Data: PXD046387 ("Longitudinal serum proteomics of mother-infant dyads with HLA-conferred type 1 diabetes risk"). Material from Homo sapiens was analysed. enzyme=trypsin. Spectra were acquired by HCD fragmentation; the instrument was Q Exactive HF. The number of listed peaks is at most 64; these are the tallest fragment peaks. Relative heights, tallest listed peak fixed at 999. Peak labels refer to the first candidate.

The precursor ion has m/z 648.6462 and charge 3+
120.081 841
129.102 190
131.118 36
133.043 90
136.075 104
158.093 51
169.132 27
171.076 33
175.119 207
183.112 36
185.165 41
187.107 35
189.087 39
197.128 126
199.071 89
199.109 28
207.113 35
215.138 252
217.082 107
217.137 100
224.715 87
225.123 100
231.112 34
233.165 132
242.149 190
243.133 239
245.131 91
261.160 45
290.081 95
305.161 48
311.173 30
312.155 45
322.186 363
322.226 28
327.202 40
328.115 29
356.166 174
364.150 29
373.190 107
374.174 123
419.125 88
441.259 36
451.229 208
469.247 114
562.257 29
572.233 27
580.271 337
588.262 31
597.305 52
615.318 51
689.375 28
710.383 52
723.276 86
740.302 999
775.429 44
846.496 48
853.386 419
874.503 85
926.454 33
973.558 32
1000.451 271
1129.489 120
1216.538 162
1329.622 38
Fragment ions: immonium F 120.081; immonium C(cam) 133.043; y1-NH3 158.093; y1 175.119; internal-SE-CO 189.087; internal-SE-H2O 199.071; a2 215.138; internal-SE 217.082; internal-LM-CO 217.137; b2-H2O 225.123; internal-FL-CO 233.165; internal-LQ 242.149; b2 243.133; internal-LM 245.131; internal-FL 261.160; internal-C[Carbamidomethyl]E 290.081; y2-NH3 305.161; y2 322.186; b3-H2O 356.166; internal-SEF 364.150; internal-MLQ 373.190; b3 374.174; internal-C[Carbamidomethyl]EE 419.125; y3 451.229; b4-H2O 469.247; y4-H2O 562.257; y4 580.271; b5-H2O 597.305; b5 615.318; b6-H2O 710.383; y5-NH3 723.276; y5 740.302; y6 853.386; b8-H2O 926.454; y7 1000.451; y8 1129.489; y9 1216.538; y10 1329.622
Candidates:
* ELMLQLSEFLC[Carbamidomethyl]EEFR 99%
Mods: carbamidomethylation on C11
Precursor mass error: -0.1 ppm
Matched intensity: 83%
Bonds covered: 12 of 14
Protein match: Carboxypeptidase N catalytic chain (CPN1, P15169)
Residues: 94-108
Precursor neutral mass: 1942.917 Da